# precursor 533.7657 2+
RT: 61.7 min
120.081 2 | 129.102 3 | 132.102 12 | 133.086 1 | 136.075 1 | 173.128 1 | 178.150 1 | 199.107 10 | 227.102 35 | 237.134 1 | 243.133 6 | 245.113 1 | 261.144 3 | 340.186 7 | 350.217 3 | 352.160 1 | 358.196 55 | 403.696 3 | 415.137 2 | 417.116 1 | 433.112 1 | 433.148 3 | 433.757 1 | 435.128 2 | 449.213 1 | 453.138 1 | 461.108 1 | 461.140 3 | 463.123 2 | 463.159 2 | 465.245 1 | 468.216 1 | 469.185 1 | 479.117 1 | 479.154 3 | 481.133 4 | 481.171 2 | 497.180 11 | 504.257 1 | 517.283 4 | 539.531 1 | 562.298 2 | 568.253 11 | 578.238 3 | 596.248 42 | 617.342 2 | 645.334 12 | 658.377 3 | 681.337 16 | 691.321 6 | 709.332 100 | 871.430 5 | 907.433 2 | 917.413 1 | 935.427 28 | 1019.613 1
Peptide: M(ox)PDHVIPEI [99%]
Modified residues: oxidation on M1; Formula: C47H75N11O15S; Explained intensity: 87%; Bonds covered: 5 of 8; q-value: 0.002; Observed mass: 1065.517 Da; Residues whose order the peaks leave open: M1-H4
What each peak is: {"132.102": "y1", "199.107": "internal-PE-CO", "227.102": "internal-PE", "237.134": "internal-HV", "243.133": "y2-H2O", "261.144": "y2", "340.186": "y3-H2O", "350.217": "internal-HVI", "352.160": "internal-DHV", "358.196": "y3", "403.696": "b7^2+", "449.213": "internal-PDHV", "465.245": "internal-DHVI", "468.216": "b8^2+", "469.185": "a4", "497.180": "b4", "562.298": "internal-PDHVI", "568.253": "a5", "578.238": "b5-H2O", "596.248": "b5", "645.334": "b6-CH4SO", "681.337": "a6", "691.321": "b6-H2O", "709.332": "b6", "871.430": "b8-CH4SO", "907.433": "a8", "917.413": "b8-H2O", "935.427": "b8"}

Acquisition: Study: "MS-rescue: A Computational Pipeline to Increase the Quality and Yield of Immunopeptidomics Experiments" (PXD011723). The sample is from Homo sapiens. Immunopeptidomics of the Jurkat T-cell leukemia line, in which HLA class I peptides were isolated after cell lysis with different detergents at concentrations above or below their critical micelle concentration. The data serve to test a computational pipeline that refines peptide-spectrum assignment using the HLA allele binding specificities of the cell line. Detergent lysis, W6/32 anti-HLA class I immunoprecipitation, acid elution, reversed-phase prefractionation pooled into two fractions (odd/even), nano-UPLC-MS/MS on Orbitrap Fusion Lumos, unspecific cleavage, label-free. Conditions of this sample: strain: Jurkat; material: cells; health: T-cell acute lymphoblastic leukemia; treatment: lysis with Triton X-100; dose: 0.113% (w/v); detergent concentration: high relative to critical micelle concentration; extract: HLA class I immunoprecipitation (W6/32); fraction: pooled odd fractions. Protease digestion: not performed. The instrument was Orbitrap Fusion Lumos.